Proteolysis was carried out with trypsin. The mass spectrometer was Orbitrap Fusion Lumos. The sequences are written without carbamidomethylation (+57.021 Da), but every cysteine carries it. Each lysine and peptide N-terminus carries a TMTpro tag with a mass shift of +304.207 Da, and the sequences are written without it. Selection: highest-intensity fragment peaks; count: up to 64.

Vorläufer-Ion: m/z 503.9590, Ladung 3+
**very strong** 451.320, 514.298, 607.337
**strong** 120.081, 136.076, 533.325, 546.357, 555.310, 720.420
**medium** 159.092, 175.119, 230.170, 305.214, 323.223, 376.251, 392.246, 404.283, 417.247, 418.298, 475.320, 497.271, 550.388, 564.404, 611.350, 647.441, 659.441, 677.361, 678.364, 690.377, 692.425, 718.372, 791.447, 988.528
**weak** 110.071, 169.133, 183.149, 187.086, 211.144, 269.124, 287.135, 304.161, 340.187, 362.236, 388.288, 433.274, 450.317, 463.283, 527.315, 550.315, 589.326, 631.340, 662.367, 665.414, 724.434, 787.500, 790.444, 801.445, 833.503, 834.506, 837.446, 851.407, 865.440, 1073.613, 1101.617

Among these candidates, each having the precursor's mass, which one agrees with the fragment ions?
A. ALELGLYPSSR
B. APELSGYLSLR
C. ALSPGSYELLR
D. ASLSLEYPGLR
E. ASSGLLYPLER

E: ASSGLLYPLER. The b and y ion matches total 2 for A, 2 for B, 3 for C, 3 for D and 12 for E.

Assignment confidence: 0.99
Labelled peaks:
y1+	175.119
y2+	304.161
y3+	417.247
y4+	514.298
y5+	677.361
y6+	790.444
b1+	376.251
b2+	463.283
b3+	550.315
b4+	607.337
b5+	720.420
b6+	833.503
y2-NH3+	287.135
y4-NH3+	497.271
b4-H2O+	589.326
a5+	692.425
PLE internal	340.187
immonium Y	136.076
tag ion	305.214